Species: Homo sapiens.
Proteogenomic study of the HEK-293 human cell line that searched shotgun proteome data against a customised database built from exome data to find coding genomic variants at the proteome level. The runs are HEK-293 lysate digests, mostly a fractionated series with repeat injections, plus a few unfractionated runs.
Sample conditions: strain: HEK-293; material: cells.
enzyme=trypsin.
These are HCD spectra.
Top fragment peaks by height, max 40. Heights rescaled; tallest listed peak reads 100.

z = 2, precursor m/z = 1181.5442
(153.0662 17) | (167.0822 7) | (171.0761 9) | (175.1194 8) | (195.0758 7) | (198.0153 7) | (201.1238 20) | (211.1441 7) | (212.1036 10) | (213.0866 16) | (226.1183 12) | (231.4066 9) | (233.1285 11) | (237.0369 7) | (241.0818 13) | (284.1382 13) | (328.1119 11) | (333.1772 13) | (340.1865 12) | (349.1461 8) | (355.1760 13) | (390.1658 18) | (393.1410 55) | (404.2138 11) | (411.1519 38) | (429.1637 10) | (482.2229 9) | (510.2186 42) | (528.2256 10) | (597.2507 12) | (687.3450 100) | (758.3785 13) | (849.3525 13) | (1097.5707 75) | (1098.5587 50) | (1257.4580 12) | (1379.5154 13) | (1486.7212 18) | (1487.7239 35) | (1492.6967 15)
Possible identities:
* (pyro)-QESTVSFNPYEPELAPWAADK 0.99
Chemical formula: C108H152N24O36
Calculated mass: 2361.0801 Da
Precursor mass error: -2.6 ppm
Backbone bonds with an ion: 10 of 20
Protein match: Tyrosine-protein kinase SYK (SYK, P43405)
Position in protein: 314-334
Order taken from the database: Q1-E2, S6-N8, P9-E11, P12-L14, P16-W17, A19-K21
Fragment ions:
ion	m/z
internal TV	201.1238
internal NP	212.1036
a2	213.0866
b2	241.0818
internal PW	284.1382
b3	328.1119
y3	333.1772
internal PEL	340.1865
internal APW	355.1760
internal PYE	390.1658
y4	404.2138
b4-H2O	411.1519
b4	429.1637
b5-H2O	510.2186
b5	528.2256
b6-H2O	597.2507
y6	687.3450
y7	758.3785
y10	1097.5707
y13	1486.7212